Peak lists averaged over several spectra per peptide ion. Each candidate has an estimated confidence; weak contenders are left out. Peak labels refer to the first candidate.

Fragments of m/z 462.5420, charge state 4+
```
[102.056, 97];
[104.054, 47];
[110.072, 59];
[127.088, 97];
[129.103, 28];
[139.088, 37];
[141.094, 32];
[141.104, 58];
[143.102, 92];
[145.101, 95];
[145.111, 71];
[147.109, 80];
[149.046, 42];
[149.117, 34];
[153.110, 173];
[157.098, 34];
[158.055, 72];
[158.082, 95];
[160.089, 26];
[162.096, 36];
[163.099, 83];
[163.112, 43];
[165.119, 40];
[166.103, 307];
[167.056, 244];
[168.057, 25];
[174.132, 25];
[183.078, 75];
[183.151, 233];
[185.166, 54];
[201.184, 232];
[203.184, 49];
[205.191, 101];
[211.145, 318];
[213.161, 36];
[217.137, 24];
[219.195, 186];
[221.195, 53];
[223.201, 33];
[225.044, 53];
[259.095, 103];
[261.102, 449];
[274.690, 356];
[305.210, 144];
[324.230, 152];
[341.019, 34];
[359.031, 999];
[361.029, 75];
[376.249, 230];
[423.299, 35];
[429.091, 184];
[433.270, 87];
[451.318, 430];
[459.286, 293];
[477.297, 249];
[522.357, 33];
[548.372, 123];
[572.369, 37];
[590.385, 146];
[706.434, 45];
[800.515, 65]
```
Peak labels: 102.056 immonium E, 274.690 y2^2, 305.210 tag ion, 324.230 internal-IPL, 376.249 b1, 423.299 internal-PLLV, 451.318 y1, 459.286 b2-18, 477.297 b2, 548.372 y2, 572.369 b3-18, 590.385 b3, 706.434 y4, 800.515 b5
Candidate peptides:
#1 (itraq8)-ATIPLLVETGPK(itraq8), 99%
Modifications: an iTRAQ 8-plex tag on the N-terminus and an iTRAQ 8-plex tag on K12
Molecular formula: C71[13C]14H147N19[15N]2O23
Matched intensity: 31%
From protein: Flavohemoprotein (hmp, P24232)
Residues: 12-23
Taxon: Escherichia coli

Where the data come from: This one is from Escherichia coli. Fragmentation | HCD.